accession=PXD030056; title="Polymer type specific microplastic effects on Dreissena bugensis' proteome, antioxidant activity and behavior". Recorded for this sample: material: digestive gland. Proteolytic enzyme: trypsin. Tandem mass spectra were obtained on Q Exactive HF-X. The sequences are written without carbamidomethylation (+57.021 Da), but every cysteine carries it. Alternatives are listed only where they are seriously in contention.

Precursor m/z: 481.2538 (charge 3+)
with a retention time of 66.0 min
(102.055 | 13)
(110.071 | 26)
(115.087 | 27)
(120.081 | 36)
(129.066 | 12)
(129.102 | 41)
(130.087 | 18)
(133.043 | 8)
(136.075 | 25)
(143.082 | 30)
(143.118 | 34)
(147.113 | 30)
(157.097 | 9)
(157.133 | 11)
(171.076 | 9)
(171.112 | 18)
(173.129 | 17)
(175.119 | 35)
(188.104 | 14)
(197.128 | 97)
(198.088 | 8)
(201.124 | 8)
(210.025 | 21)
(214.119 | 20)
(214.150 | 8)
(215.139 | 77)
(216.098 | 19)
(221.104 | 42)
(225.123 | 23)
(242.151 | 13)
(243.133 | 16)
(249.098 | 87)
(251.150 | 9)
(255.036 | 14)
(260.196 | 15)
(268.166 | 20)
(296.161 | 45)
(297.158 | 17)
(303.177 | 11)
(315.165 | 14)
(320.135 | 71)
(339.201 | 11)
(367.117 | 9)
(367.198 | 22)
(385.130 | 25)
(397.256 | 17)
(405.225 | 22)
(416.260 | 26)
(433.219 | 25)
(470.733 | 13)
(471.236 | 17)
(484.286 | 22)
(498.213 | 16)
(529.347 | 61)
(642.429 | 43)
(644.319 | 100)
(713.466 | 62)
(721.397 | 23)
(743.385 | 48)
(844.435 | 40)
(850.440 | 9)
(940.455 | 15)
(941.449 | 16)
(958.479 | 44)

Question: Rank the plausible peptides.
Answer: ELAAVNTVCSHIK - confident

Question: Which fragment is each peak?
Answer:
- 644.319: y(5)
- 215.139: a(2)
- 743.385: y(6)
- 296.161: b(3)-H2O
- 958.479: b(9)
- 129.102: y(1)-H2O
- 844.435: y(7)
- 147.113: y(1)
- 110.071: Imm-H
- 385.130: internal-CSH
- 225.123: b(2)-H2O
- 367.198: b(4)-H2O
- 130.087: y(1)-NH3
- 471.236: y(8)-NH3(2+)
- 297.158: internal-VNT-H2O
- 397.256: y(3)
- 498.213: internal-CSHI
- 243.133: b(2)
- 941.449: b(9)-NH3
- 260.196: y(2)
- 940.455: b(9)-H2O
- 315.165: internal-VNT
- 242.151: internal-AAV
- 470.733: y(8)-H2O(2+)
- 102.055: a(1)
- 367.117: internal-CSH-H2O
- 133.043: Imm-C(cam)